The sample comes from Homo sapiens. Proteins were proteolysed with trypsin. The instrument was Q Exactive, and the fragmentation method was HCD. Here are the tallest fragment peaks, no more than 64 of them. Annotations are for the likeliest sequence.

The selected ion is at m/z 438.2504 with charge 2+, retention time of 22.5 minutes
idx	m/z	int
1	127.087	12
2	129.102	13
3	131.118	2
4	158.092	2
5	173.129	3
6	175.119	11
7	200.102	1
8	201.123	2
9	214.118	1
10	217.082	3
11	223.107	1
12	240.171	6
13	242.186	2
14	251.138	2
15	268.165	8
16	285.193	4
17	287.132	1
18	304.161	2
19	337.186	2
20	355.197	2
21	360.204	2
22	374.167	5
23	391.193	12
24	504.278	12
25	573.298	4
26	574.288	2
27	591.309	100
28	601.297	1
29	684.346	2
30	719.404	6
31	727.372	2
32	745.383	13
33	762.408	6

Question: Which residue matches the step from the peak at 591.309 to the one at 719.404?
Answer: Observed difference: 128.095. Matching residue: lysine (K). Residue mass: 128.095.

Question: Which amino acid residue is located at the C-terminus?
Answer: Residue: arginine (R).

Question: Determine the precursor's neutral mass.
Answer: It comes to 874.486 Da, via (m/z − 1.00728) × 2.

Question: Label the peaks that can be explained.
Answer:
ion	m/z
y(1) +R	175.119
y(5)	591.309
y(6) +K	719.404
y(6)(2+)	360.204
b(3) +GVK	285.193
b(5)(2+) +TD	251.138
y(1)-NH3	158.092
y(5)-H2O	573.298
y(5)-NH3	574.288
b(3)-NH3	268.165
a(2)	129.102
LS-CO internal	173.129
LS internal	201.123
TD internal	217.082

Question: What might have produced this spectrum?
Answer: GVKTDLSR, very likely, 90%

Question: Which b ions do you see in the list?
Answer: b3 and b5.

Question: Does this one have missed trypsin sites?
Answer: missed=1; after K3.

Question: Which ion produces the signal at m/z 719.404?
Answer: At m/z 719.404: y(6), corresponding to the last 6 residues (KTDLSR), charge 1+.